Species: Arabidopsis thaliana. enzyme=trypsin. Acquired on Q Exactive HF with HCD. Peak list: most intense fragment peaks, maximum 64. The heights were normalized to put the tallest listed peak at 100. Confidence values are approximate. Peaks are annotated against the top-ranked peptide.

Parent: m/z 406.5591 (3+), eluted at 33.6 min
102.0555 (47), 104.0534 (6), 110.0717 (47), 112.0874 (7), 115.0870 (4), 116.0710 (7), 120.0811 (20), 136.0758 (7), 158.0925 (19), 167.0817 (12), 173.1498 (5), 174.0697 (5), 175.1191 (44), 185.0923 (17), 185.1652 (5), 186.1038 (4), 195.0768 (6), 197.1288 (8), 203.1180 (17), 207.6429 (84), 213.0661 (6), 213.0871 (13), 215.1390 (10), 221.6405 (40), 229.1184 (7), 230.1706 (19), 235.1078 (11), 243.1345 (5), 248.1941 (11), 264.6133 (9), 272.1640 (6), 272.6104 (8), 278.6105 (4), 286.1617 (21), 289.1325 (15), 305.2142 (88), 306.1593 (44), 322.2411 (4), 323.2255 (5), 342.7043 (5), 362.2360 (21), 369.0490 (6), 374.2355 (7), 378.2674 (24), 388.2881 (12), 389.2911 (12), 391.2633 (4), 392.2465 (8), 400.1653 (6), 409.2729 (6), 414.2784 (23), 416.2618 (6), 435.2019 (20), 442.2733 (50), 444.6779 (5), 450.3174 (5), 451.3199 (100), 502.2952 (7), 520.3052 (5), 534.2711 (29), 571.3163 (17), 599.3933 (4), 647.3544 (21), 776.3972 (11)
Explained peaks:
175.1191	y1 +R
306.1593	y2 +M
435.2019	y3 +E
534.2711	y4 +V
647.3544	y5 +L
776.3972	y6 +E
442.2733	b1 +[+304.2071]-H
221.6405	b1++
571.3163	b2 +E
286.1617	b2++
342.7043	b3++ +L
158.0925	y1-NH3
289.1325	y2-NH3
414.2784	a1
102.0555	immonium E
104.0534	immonium M
110.0717	immonium H
112.0874	immonium R-NH3
305.2142	tag ion
Potential peptides:
1) [+304.2071]-HELVEMR, probability 0.99
Modifications: a TMTpro tag on the N-terminus | Chemical formula: C46[13C]7H89N13[15N]2O15S | Monoisotopic mass: 1216.6559 Da | Precursor mass error: -0.3 ppm | Observed mass: 1216.655 Da